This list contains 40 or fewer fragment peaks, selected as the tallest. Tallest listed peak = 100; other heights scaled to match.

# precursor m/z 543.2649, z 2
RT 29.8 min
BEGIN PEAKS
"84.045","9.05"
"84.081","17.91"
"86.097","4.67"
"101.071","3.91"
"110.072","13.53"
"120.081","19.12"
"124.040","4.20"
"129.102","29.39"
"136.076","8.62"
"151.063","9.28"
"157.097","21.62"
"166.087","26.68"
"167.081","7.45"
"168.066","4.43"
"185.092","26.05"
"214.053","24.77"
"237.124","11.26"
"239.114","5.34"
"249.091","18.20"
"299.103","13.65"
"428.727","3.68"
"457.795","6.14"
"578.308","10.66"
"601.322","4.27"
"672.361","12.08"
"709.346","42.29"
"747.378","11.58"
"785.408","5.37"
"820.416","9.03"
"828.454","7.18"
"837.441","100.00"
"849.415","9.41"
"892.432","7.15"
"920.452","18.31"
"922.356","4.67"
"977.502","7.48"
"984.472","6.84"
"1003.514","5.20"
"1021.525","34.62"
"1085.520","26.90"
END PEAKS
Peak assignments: 166.087 is y1 +F, 237.124 is y2 +A, 578.308 is y5 +RGQ, 709.346 is y6 +M, 837.441 is y7 +K, 984.472 is y8 +M[Oxidation], 249.091 is b2 +TM[Oxidation], 849.415 is b7, 920.452 is b8 +A, 820.416 is y7-NH3, 185.092 is b2-CH4SO, 785.408 is b7-CH4SO, 1085.520 is precursor, 84.045 is Q-NH3 immonium, 84.081 is K-NH3 immonium, 101.071 is Q immonium, 120.081 is F immonium
What it could be:
#1 TM[Oxidation]KMRGQAF	confident
Calculated monoisotopic mass: 1084.5158 Da
Precursor error: -0.5 ppm
Intensity explained: 59%
Bonds covered: 6 of 8
Protein's organism: Homo sapiens
Neutral mass: 1084.515 Da
Residues the ladder does not order: R5-Q7

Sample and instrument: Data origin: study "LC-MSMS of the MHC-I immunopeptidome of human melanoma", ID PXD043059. Organism(s): Homo sapiens. Experimental condition: extract: MHC class I immunoprecipitated peptides. Take into account that no protease digestion was applied to these peptides. Mass spectrometer: orbitrap.